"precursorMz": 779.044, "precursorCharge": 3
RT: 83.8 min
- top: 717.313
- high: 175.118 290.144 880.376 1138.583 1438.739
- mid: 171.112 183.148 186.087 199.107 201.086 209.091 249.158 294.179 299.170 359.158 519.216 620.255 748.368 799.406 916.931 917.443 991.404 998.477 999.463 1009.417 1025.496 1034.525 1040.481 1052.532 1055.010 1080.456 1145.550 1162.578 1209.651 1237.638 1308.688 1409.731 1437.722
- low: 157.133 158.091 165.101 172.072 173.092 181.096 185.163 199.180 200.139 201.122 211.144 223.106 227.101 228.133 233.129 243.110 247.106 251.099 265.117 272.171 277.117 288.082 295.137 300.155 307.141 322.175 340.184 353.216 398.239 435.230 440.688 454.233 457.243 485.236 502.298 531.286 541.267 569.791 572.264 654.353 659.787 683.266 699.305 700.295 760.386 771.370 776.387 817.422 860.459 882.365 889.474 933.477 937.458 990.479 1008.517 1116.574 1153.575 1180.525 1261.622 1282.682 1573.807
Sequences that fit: {"EPIYSARPELVAEYPTNDDR": "very strong"}
PTMs: none
Calculated monoisotopic mass: 2334.1128 Da
Cleavages seen: 12 of 19
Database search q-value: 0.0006
Residues the ladder does not order: E1-P2, S5-R7, P8-V11, N17-D18
Annotation: 175.118 [y1], 290.144 [y2], 519.216 [y4], 620.255 [y5], 717.313 [y6], 359.158 [y6²⁺], 880.376 [y7], 440.688 [y7²⁺], 1009.417 [y8], 1080.456 [y9], 916.931 [y16²⁺], 998.477 [y17²⁺], 1055.010 [y18²⁺], 227.101 [b2], 340.184 [b3], 817.422 [b7], 158.091 [y1-NH3], 699.305 [y6-H2O], 700.295 [y6-NH3], 991.404 [y8-H2O], 209.091 [b2-H2O], 322.175 [b3-H2O], 485.236 [b4-H2O], 572.264 [b5-H2O], 799.406 [b7-H2O], 1025.496 [b9-H2O], 1138.583 [b10-H2O], 569.791 [b10-H2O²⁺], 1237.638 [b11-H2O], 1308.688 [b12-H2O], 1437.722 [b13-H2O], 199.107 [a2], 171.112 [internal VA], 173.092 [internal AE-CO], 183.148 [internal PI-CO], 201.086 [internal AE], 211.144 [internal PI], 223.106 [internal YS-CO], 251.099 [internal YS], 300.155 [internal VAE]

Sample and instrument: Protein cleavage by trypsin. MS instrument: Q Exactive.